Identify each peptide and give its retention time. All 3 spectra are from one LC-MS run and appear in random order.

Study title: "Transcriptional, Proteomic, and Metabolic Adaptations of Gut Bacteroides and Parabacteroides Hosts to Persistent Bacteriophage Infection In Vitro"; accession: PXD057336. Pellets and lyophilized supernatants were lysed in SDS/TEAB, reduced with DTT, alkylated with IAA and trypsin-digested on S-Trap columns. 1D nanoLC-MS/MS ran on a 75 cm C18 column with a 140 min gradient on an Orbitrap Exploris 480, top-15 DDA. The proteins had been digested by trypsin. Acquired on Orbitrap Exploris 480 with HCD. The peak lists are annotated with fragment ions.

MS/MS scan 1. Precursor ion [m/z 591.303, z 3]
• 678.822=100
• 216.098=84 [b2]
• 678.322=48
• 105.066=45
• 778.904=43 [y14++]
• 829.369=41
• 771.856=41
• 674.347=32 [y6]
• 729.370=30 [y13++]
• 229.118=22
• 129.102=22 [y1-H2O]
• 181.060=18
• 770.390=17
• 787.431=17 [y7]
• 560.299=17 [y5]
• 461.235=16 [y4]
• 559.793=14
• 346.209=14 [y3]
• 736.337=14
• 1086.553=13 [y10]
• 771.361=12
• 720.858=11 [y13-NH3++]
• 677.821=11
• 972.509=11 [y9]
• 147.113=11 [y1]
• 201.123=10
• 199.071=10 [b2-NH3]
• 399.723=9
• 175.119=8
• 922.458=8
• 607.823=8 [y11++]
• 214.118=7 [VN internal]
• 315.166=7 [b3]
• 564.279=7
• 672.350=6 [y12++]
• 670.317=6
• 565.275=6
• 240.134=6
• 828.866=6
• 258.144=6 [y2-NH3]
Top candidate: SQVNEKNGQINVDAQK
Match confidence: high
RT: 36.7 min

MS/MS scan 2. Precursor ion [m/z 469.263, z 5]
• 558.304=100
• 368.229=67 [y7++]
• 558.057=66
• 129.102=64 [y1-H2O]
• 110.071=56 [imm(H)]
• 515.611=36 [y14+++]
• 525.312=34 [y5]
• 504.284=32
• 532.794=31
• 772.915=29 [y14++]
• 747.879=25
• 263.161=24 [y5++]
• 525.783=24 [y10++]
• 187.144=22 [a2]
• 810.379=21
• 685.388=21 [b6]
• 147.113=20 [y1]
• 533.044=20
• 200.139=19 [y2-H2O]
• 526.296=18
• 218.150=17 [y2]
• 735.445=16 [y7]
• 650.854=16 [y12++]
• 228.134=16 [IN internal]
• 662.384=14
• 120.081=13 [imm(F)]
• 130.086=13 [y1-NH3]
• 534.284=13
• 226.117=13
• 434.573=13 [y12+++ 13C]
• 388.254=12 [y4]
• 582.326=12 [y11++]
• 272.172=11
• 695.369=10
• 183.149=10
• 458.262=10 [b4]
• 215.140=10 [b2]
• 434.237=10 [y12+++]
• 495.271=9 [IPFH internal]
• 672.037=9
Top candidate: LTDKINIPFHIAEDPLHAVAK
Match confidence: high
RT: 130.1 min

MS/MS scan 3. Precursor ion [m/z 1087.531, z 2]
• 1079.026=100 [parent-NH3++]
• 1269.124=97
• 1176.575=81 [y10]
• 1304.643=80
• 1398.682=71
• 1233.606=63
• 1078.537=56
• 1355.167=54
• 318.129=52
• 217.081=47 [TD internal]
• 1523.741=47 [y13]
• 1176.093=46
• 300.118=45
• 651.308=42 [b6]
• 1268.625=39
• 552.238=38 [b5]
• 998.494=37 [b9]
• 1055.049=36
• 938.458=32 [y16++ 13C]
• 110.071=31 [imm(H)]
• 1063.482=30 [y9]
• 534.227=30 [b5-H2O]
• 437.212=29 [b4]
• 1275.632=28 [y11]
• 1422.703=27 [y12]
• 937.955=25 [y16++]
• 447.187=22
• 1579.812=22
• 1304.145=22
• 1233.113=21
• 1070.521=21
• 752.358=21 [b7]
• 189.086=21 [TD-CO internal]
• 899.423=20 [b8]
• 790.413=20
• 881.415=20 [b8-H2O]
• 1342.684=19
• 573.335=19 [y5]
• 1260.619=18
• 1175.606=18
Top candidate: EGIHDVTFVLC[+57.0215]NTDNQALK
Match confidence: high
RT: 78.6 min